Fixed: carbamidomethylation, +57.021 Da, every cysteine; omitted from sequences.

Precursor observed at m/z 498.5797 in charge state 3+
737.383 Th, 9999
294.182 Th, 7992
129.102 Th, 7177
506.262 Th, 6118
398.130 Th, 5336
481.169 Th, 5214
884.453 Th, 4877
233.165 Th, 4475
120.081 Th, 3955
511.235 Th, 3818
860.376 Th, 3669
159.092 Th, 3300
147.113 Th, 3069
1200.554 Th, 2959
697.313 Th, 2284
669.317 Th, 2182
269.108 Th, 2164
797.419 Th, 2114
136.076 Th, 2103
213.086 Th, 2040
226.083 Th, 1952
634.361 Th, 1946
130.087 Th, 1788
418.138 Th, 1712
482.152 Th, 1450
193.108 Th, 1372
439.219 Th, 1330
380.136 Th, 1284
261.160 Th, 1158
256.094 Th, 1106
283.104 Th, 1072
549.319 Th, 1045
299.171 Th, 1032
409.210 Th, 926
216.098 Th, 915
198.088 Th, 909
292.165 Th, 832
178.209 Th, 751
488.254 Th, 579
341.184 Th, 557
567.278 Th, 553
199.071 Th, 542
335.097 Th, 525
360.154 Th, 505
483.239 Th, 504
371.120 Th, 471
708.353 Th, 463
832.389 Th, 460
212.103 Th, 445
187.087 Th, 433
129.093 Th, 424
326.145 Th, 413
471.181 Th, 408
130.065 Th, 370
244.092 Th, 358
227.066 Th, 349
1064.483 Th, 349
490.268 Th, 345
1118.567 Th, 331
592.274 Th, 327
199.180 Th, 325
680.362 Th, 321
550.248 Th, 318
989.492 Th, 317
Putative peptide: HMELWYKPDFK
How sure: almost certain
Elemental formula: C72H100N16O17S; Calculated mass: 1492.7173 Da; Precursor mass error: -0.0 ppm; Intensity explained: 54%
Annotated peaks: 120.081 imm F, 129.102 y(1)-H2O, 130.087 y(1)-NH3, 136.076 imm Y, 147.113 y(1), 159.092 imm W, 213.086 PD internal, 269.108 b(2), 292.165 YK internal, 294.182 y(2), 341.184 KPD internal, 360.154 PDF internal, 380.136 b(3)-H2O, 409.210 y(3), 483.239 a(4), 488.254 y(4)-H2O, 506.262 y(4), 511.235 b(4), 592.274 ELWY internal, 634.361 y(5), 669.317 a(5), 697.313 b(5), 797.419 y(6), 860.376 b(6), 1200.554 b(9)

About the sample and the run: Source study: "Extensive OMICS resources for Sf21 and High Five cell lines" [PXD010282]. The study covers Spodoptera frugiperda and Trichoplusia ni. Sample conditions: strain: High Five; material: cells; extract: tryptic peptides, high pH reversed-phase prefractionated; method: MaxQuant Andromeda peak list, HCD FTMS. The proteins underwent trypsin digestion. Charge deconvolution was applied to those fragments whose charge was readable.